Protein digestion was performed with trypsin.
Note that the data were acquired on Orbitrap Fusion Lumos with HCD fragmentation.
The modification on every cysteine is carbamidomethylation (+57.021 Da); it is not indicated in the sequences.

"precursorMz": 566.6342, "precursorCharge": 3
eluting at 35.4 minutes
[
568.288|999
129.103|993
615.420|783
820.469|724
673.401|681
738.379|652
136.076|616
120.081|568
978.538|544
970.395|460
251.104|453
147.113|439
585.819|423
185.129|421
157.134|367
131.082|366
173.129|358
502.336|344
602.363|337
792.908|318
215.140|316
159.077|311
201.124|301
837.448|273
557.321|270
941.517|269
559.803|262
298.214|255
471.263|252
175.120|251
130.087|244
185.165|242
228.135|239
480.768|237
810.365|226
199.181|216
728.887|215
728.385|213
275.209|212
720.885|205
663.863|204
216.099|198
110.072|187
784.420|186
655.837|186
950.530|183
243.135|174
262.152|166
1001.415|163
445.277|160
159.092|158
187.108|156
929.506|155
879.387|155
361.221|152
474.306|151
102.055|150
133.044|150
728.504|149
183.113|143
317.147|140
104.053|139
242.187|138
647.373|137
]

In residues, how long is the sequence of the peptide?
The peptide is 14 residues long.

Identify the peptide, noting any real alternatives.
IEDHVTDCILNLKK
Posterior probability: 0.99

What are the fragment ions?
y1: 147.113
y2: 275.209
y4: 502.336
y5: 615.420
y6: 728.504
y12++: 728.385
y13++: 792.908
b2: 243.135
b7: 810.365
b8: 970.395
y1-H2O: 129.103
y1-NH3: 130.087
a2: 215.140
immonium E: 102.055
immonium H: 110.072
immonium C(cam): 133.044
y12++ 13C: 728.887